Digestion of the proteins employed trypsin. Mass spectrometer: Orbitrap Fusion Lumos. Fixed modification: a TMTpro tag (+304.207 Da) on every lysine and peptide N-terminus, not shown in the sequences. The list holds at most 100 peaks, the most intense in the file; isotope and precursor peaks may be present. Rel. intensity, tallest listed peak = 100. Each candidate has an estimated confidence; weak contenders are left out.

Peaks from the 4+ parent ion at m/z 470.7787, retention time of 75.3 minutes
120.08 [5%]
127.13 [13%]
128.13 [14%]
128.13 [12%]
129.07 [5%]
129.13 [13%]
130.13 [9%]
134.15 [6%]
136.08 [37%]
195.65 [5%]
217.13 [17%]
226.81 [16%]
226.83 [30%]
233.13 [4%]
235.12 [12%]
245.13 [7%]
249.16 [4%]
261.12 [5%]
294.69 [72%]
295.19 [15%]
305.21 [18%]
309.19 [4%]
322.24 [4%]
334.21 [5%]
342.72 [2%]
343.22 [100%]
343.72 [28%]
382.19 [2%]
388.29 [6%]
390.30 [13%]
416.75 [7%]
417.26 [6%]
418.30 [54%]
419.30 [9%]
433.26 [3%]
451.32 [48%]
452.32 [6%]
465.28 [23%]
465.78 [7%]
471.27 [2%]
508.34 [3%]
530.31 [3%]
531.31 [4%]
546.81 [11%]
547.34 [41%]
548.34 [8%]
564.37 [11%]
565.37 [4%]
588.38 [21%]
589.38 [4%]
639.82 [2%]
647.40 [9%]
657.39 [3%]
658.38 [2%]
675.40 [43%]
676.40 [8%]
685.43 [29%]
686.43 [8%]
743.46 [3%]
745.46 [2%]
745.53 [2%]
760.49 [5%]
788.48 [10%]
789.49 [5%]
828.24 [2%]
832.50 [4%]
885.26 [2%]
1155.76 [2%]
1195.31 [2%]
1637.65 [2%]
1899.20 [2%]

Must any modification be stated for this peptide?
Negative.

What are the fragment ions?
- y1, 451.32
- y2, 588.38
- y2^2+, 294.69
- y3, 685.43
- y3^2+, 343.22
- y4, 832.50
- y4^2+, 416.75
- y5^2+, 465.28
- y6^2+, 546.81
- b1, 418.30
- b2, 547.34
- b3, 675.40
- b4, 788.48
- b3-18, 657.39
- b3-17, 658.38
- a1, 390.30
- a3, 647.40
- a4, 760.49
- PF-28 internal, 217.13
- YP-28 internal, 233.13
- PH internal, 235.12
- PF internal, 245.13
- YP internal, 261.12
- FPH internal, 382.19
- imm(F), 120.08
- imm(Y), 136.08
- whole tag, 305.21
- reporter ion, 127.13
- reporter ion, 128.13
- reporter ion, 128.13
- reporter ion, 129.13
- reporter ion, 130.13
- reporter ion, 134.15
- y2^2+ iso1, 295.19
- y3^2+ iso1, 343.72
- y4^2+ iso1, 417.26
- b1 iso1, 419.30
- y1 iso1, 452.32
- y5^2+ iso1, 465.78
- b2 iso1, 548.34
- y2 iso1, 589.38
- b3 iso1, 676.40
- y3 iso1, 686.43
- b4 iso1, 789.49

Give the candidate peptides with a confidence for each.
IEQLYPFPHK (99%)

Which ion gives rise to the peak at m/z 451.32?
The peak at m/z 451.32 is the ion y1, which here means the last residue (K), charge 1+.

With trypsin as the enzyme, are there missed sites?
Zero.